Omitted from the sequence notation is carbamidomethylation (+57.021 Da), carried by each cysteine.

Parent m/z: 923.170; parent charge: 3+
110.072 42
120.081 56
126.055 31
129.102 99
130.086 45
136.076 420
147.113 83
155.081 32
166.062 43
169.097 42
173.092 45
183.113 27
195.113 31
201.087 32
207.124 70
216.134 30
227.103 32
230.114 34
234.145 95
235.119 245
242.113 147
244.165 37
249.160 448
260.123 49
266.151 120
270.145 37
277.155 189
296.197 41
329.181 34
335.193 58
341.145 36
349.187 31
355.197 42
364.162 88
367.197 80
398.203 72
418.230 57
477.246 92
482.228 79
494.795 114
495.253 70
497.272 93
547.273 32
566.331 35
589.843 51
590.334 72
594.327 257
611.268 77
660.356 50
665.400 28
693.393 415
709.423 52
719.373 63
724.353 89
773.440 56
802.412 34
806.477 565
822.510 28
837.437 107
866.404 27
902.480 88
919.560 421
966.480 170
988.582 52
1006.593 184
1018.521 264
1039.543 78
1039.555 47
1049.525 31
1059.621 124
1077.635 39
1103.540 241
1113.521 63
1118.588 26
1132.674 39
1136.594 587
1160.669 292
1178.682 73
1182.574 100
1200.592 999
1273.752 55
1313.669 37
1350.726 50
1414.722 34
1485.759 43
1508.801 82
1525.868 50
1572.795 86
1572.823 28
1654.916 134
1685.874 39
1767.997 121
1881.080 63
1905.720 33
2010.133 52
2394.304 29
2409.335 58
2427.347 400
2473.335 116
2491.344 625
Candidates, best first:
1. YLPPATQVVLISATLPHEILEM(ox)TSK: very high, 99%
Theoretical neutral mass: 2766.4878 Da
Matched intensity: 61%
Measured neutral mass: 2766.488 Da
Peak assignments: y10 at 1200.592; y23 at 2491.344; y10-CH4SO at 1136.594; a2 at 249.160; immonium Y at 136.076; y23-CH4SO at 2427.347; int(PPATQV) at 594.327; y9 at 1103.540; b2 at 277.155; y8 at 966.480; int(SAT-H2O) at 242.113; int(PPA) at 266.151; y23-H2O at 2473.335; y7 at 837.437; y10-H2O at 1182.574; y1-H2O at 129.102; y2 at 234.145; int(PATQV) at 497.272; int(LPHE) at 477.246; y6 at 724.353; y8-CH4SO at 902.480; int(PHE) at 364.162; y14 at 1572.795; y1 at 147.113; y14-CH4SO at 1508.801; int(PPAT) at 367.197; y4 at 482.228; y9-CH4SO at 1039.543; y5 at 611.268; b11-NH3 at 1178.682; int(PATQ) at 398.203; int(PPATQ) at 495.253; int(PHEILE) at 719.373; y3 at 335.193; y4-CH4SO at 418.230; y7-CH4SO at 773.440; y6-CH4SO at 660.356; y12-CH4SO at 1350.726; int(SAT) at 260.123; y1-NH3 at 130.086; y13 at 1485.759; immonium H at 110.072; y15 at 1685.874; int(PAT) at 270.145; y11 at 1313.669; int(TQV) at 329.181; y12 at 1414.722; y5-CH4SO at 547.273; y2-H2O at 216.134; y22 at 2394.304

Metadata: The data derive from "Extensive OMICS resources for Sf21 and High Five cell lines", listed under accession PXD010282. The study's record names Spodoptera frugiperda and Trichoplusia ni. The sample: strain: Sf21; material: cells; extract: tryptic peptides, high pH reversed-phase prefractionated; method: MaxQuant Andromeda peak list, HCD FTMS. Digest: trypsin. Processing: isotope clusters collapsed and converted to charge 1; other peaks left as measured.